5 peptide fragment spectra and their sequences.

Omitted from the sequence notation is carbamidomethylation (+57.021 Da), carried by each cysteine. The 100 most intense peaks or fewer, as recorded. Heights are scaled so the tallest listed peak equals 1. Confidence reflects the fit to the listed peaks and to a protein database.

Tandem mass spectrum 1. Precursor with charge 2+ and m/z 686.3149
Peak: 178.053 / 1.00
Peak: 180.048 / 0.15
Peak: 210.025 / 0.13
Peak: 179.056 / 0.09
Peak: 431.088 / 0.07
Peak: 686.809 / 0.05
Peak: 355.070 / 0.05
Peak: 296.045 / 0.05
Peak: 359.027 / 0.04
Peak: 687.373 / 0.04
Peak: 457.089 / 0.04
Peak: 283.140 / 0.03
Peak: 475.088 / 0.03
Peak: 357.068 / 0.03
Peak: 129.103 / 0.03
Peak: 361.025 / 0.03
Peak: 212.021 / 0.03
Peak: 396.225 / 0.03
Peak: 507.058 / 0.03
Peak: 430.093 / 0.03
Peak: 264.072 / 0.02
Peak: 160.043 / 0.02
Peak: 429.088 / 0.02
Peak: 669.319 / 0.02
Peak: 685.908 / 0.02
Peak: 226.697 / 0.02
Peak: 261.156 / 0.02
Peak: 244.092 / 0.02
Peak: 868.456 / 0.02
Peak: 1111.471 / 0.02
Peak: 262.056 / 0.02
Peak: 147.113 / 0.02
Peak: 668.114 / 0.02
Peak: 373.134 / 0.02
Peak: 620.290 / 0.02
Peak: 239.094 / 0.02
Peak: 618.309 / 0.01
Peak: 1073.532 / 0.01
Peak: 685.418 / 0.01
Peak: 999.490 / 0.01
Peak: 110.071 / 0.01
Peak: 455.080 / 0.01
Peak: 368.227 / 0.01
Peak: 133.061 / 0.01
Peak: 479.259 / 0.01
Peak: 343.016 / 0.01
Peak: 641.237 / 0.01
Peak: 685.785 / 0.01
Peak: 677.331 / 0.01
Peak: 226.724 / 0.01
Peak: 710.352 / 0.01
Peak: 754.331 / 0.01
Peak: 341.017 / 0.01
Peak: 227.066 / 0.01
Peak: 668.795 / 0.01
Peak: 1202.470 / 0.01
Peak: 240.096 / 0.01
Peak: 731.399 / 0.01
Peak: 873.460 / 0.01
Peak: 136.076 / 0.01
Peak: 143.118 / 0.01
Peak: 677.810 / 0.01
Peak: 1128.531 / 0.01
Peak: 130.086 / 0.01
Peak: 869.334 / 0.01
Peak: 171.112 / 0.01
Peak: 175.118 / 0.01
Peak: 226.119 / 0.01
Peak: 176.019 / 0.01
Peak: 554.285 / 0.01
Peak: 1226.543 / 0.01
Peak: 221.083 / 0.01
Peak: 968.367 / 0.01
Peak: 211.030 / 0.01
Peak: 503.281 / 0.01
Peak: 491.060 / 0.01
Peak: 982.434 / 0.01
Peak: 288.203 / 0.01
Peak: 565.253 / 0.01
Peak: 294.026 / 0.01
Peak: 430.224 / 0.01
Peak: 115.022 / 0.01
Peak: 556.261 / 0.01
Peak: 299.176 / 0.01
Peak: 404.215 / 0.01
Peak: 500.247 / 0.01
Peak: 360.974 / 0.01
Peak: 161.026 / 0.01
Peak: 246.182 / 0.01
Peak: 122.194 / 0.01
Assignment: DQEMHIDLENK [probable]
Residues the ladder does not order: D1-Q2
Annotated peaks: 147.113 y1, 261.156 y2, 503.281 y4, 618.309 y5, 731.399 y6, 868.456 y7, 999.490 y8, 500.247 y8++, 1128.531 y9, 244.092 b2, 373.134 b3, 641.237 b5, 754.331 b6, 869.334 b7, 982.434 b8, 1111.471 b9, 129.103 y1-H2O, 130.086 y1-NH3, 556.261 y9-NH3++, 620.290 y10-NH3++, 227.066 b2-NH3, 677.810 p-NH3++, 110.071 imm H

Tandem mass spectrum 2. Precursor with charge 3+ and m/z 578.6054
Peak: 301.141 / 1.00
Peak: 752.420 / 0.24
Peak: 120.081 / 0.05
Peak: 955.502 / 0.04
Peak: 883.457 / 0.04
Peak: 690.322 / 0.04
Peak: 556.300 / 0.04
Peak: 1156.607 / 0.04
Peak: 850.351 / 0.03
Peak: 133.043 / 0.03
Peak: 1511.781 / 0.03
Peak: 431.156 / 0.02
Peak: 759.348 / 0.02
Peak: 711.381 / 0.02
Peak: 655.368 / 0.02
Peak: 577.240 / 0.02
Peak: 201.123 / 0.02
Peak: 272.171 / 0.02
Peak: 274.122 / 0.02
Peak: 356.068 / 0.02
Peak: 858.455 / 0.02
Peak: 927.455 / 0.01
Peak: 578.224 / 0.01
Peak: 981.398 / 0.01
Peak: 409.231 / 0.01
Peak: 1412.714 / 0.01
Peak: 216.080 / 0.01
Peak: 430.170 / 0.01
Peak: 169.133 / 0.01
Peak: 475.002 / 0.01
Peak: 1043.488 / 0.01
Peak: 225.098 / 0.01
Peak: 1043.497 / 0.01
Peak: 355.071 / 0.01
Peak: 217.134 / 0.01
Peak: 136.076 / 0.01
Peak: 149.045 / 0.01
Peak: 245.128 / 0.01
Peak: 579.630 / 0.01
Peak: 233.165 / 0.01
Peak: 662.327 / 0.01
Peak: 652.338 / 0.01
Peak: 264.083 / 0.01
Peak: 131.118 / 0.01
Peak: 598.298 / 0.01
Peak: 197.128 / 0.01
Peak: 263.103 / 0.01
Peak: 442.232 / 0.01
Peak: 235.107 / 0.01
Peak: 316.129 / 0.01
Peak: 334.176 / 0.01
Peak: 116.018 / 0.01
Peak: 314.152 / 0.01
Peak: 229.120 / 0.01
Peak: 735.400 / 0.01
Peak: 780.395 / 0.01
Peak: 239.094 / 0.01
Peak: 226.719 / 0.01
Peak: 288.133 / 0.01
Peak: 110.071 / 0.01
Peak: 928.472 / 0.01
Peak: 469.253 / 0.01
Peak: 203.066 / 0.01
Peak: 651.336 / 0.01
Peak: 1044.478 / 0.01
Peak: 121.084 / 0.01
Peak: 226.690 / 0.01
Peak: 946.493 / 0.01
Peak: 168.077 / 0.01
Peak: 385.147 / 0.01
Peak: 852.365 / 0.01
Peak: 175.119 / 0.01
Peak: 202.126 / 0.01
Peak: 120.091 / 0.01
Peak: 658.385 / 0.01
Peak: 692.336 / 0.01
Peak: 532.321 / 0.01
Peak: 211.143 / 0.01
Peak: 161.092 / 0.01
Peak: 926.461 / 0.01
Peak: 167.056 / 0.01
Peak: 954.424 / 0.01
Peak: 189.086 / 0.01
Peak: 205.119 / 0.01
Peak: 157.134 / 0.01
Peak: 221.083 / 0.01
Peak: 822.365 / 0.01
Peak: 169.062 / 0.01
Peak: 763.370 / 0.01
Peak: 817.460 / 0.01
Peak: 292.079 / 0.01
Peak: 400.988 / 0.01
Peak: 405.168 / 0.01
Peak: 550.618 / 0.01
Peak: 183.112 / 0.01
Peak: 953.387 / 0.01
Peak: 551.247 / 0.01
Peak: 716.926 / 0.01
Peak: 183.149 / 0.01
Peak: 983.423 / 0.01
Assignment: (-17.03)-QGFDFLCMPVFHPR [probable]
Residues the ladder does not order: Q1-G2, F5-L6
Annotated peaks: 175.119 y1, 272.171 y2, 409.231 y3, 205.119 y3++, 556.300 y4, 655.368 y5, 752.420 y6, 883.457 y7, 442.232 y7++, 1043.488 y8, 169.062 b2, 316.129 b3, 431.156 b4, 735.400 y6-NH3, 288.133 a3, 110.071 imm H, 120.081 imm F, 133.043 imm C(cam), 121.084 imm F isotope

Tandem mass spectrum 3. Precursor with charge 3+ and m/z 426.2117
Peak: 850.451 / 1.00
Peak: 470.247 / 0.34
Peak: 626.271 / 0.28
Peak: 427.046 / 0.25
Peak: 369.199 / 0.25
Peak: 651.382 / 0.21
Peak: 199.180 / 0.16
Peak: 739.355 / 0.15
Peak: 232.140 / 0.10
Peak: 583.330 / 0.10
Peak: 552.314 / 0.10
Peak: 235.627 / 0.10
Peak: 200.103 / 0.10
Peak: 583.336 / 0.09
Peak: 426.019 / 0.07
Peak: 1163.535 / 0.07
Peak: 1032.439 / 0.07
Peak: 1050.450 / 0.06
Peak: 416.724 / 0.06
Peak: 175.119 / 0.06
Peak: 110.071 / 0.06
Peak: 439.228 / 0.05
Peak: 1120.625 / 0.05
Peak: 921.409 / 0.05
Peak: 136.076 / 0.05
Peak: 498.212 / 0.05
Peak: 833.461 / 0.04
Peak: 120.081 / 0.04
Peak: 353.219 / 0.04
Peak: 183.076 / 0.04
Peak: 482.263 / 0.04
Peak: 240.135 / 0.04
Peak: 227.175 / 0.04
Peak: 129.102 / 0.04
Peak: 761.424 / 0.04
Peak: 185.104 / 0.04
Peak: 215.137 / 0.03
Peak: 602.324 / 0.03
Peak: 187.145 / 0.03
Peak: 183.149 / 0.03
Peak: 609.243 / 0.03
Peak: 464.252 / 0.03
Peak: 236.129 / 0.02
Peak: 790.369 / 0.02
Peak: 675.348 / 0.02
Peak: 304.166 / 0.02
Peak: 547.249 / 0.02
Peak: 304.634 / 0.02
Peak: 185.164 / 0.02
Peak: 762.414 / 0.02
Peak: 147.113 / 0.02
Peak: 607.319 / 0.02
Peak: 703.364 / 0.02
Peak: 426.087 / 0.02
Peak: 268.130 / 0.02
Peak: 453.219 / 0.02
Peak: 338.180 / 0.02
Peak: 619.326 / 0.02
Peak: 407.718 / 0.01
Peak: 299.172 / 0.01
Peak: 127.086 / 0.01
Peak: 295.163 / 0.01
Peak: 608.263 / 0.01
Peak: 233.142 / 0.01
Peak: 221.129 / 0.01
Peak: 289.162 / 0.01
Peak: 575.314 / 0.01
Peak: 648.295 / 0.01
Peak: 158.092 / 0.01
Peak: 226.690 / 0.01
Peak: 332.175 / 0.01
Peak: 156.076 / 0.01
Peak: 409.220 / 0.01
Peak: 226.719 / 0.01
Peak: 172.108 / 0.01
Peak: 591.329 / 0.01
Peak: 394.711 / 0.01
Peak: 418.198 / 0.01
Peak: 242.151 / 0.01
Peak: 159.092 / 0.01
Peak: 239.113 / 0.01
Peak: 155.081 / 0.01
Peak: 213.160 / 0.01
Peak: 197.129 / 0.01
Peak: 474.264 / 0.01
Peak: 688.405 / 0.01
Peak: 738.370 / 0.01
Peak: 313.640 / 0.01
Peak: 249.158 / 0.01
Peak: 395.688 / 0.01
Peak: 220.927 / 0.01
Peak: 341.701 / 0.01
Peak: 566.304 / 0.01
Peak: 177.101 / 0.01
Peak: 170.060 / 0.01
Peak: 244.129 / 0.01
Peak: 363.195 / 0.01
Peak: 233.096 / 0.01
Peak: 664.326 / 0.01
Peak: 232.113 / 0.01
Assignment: ILEMDKEENR [probable]
Residues the ladder does not order: none
Annotated peaks: 175.119 y1, 289.162 y2, 547.249 y4, 675.348 y5, 790.369 y6, 395.688 y6++, 921.409 y7, 1050.450 y8, 1163.535 y9, 227.175 b2, 158.092 y1-NH3, 1032.439 y8-H2O, 199.180 a2

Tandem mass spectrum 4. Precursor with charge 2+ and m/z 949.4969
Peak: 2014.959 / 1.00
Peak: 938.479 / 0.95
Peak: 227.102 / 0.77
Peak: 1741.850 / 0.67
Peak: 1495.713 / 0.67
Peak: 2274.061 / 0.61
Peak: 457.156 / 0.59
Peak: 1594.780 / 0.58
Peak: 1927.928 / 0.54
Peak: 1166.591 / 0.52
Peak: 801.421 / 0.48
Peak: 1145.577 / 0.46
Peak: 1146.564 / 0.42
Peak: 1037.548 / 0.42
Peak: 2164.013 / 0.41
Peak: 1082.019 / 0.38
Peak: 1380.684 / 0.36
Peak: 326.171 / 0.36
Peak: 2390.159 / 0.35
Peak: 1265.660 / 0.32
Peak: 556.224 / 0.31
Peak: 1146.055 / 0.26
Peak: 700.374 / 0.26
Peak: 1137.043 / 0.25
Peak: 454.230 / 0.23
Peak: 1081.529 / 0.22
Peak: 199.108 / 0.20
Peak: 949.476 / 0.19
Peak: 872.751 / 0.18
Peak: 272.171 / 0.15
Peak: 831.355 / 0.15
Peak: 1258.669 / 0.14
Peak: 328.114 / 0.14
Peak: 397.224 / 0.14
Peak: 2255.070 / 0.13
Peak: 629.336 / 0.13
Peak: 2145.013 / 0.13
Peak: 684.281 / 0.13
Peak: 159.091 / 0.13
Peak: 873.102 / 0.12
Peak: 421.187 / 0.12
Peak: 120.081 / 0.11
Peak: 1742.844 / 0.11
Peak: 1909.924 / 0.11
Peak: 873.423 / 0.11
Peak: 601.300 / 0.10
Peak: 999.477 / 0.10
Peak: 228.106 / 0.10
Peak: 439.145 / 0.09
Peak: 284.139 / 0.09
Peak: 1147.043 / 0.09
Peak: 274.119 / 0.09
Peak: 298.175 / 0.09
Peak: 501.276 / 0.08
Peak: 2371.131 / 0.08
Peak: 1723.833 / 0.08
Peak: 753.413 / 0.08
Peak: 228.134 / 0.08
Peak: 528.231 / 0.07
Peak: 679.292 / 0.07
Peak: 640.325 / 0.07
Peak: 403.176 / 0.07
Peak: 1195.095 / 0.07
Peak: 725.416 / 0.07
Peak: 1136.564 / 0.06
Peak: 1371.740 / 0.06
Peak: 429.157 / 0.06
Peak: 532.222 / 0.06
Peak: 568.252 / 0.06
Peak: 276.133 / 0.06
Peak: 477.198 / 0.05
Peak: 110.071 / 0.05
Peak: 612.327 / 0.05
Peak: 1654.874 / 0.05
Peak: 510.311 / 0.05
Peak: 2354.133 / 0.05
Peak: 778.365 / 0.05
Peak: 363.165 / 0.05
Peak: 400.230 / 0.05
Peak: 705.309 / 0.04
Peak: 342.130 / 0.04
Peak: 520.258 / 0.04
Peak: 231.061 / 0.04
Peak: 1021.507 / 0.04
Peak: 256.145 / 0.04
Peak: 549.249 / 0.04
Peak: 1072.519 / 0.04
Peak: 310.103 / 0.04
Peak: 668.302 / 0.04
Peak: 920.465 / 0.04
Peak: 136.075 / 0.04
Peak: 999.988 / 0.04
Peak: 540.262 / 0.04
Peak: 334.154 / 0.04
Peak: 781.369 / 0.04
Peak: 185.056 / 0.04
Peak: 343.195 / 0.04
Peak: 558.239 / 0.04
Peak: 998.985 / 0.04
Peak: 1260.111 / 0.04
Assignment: GWPWLLPDGSPVDIFAK [probable]
Residues the ladder does not order: G1-W2, P3-W4, P7-K17
Annotated peaks: 1145.577 y11, 1258.669 y12, 1371.740 y13, 1654.874 y15, 640.325 b5, 753.413 b6, 612.327 a5, 725.416 a6, 120.081 imm F, 159.091 imm W

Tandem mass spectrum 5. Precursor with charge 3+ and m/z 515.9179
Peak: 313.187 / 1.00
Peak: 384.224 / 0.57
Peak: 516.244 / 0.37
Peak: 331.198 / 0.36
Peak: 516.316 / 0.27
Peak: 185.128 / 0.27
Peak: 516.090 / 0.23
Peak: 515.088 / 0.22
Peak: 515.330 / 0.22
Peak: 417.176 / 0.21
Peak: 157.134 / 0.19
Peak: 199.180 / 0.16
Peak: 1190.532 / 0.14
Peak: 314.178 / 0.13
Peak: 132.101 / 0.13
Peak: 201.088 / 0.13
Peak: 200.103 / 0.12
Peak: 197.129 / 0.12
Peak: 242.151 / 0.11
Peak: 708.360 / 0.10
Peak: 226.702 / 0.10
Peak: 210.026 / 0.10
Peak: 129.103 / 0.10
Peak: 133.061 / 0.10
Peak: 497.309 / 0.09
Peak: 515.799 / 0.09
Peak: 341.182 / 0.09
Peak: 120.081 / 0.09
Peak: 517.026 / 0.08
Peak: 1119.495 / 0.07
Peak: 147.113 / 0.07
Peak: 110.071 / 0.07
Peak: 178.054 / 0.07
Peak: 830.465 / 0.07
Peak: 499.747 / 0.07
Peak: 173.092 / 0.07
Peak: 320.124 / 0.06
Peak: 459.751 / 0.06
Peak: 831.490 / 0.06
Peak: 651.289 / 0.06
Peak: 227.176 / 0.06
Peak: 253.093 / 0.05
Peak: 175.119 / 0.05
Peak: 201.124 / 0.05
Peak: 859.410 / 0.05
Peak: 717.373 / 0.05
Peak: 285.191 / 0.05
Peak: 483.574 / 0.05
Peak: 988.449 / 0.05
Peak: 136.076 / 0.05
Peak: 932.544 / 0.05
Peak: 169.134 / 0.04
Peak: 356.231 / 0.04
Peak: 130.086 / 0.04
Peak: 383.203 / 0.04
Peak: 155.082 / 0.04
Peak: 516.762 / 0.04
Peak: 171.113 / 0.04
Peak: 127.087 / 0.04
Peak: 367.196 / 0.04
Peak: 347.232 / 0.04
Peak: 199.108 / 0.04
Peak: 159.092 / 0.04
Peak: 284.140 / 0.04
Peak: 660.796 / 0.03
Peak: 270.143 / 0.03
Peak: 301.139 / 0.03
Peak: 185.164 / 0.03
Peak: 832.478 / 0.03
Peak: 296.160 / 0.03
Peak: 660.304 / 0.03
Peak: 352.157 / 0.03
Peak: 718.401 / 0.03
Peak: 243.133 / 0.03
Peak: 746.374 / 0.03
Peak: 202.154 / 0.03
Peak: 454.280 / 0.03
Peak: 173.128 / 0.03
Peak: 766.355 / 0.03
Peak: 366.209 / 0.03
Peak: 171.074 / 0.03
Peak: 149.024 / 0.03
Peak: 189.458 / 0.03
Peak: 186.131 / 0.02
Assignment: LLEAMETCNHSLK [probable]
Residues the ladder does not order: T7-H10, S11-L12
Annotated peaks: 147.113 y1, 347.232 y3, 859.410 y7, 988.449 y8, 1119.495 y9, 1190.532 y10, 227.176 b2, 129.103 y1-H2O, 130.086 y1-NH3, 651.289 y11-H2O++, 199.180 a2, 110.071 imm H

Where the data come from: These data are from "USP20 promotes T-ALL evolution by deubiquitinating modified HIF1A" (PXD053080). Organism: Homo sapiens. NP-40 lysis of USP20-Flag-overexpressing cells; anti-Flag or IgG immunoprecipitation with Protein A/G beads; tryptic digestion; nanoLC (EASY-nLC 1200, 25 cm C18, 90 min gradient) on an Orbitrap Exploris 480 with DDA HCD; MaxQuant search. Proteolytic enzyme: trypsin. Data acquired on Orbitrap Exploris 480. Fragments with a clear isotope pattern were recalculated as singly charged ions.